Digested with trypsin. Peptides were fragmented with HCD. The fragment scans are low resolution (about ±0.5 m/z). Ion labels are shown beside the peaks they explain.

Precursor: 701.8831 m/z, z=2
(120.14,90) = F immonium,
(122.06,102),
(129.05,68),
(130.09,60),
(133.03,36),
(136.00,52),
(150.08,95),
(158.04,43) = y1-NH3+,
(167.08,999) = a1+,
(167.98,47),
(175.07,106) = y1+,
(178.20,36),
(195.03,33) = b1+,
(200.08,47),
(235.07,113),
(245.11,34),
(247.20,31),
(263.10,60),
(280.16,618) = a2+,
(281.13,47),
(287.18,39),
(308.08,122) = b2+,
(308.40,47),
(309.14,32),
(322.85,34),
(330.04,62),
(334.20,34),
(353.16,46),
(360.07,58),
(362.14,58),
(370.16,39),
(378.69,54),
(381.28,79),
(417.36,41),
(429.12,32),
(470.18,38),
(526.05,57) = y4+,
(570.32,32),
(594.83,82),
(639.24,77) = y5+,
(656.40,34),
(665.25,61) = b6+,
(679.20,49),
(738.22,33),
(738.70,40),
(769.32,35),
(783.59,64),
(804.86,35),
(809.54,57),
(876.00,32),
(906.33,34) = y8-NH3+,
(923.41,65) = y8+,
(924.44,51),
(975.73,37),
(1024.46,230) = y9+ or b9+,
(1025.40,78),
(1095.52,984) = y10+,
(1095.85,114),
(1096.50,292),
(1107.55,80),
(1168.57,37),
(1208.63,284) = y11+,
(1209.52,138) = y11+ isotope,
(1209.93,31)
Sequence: [+57.0215]-HIATNAVLFFGR, low, 45%; or H[+57.0215]IATNAVLFFGR, low, 40%
The site of the modification is ambiguous.
Precursor neutral mass: 1401.752 Da